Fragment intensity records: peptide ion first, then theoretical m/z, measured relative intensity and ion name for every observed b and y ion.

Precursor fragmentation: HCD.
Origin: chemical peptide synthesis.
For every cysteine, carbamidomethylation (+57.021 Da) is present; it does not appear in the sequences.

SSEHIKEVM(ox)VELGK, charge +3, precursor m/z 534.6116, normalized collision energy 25
147.113	322	y1
175.071	288	b2
204.134	270	y2
273.168	12	y5++
304.114	68	b3
317.218	350	y3
341.680	59	b6++
346.686	80	y6++
396.220	177	y7++
406.201	164	b7++
441.173	295	b4
446.261	194	y4
455.735	364	b8++
460.742	30	y8++
524.789	579	y9++
545.329	440	y5
554.257	275	b5
578.787	180	b10++
581.331	638	y10++
643.308	400	b11++
649.860	999	y11++
682.352	79	b6
692.365	340	y6
699.850	198	b12++
714.382	436	y12++
728.361	201	b13++
757.898	124	y13++
791.433	74	y7
811.394	67	b7
910.463	44	b8
920.476	79	y8
1048.571	52	y9
1057.498	15	b9
1156.567	11	b10
1161.655	18	y10

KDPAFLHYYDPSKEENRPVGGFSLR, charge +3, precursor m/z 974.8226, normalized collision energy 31
175.119	93	y1
244.129	69	b2
288.203	7	y2
341.182	10	b3
412.219	29	b4
551.809	85	y10++
559.287	56	b5
616.331	31	y11++
636.346	13	y6
672.372	75	b6
680.852	9	y12++
809.430	68	b7
832.468	60	y8
836.942	841	y15++
894.455	999	y16++
972.494	36	b8
975.987	67	y17++
1057.519	137	y18++
1102.612	8	y10
1126.048	124	y19++
1135.557	8	b9
1182.590	56	y20++
1231.654	7	y11
1250.584	71	b10
1256.124	12	y21++
1318.132	8	b23++
1340.169	16	y23++
1672.877	14	y15

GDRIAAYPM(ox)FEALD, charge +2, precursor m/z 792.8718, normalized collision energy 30
134.045	10	y1
247.129	186	y2
318.166	31	y3
329.157	43	b3
374.193	10	b7++
422.719	102	b8++
442.241	32	b4
447.209	10	y4
496.237	213	b9++
513.278	102	b5
569.771	140	b10++
584.315	250	b6
594.277	15	y5
634.292	172	b11++
669.811	126	b12++
726.353	25	b13++
747.378	999	b7
838.365	157	y7
844.431	24	b8
991.467	244	b9
1001.428	22	y8
1138.535	47	b10
1267.578	116	b11
1338.615	181	b12

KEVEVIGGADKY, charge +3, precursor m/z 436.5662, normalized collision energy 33
182.081	95	y1
248.624	40	y4++
258.145	162	b2
277.134	34	y5++
305.645	16	y6++
310.176	280	y2
357.213	223	b3
425.203	227	y3
486.256	353	b4
496.240	135	y4
553.262	159	y5
585.324	999	b5
610.283	755	y6
698.408	32	b6
723.367	47	y7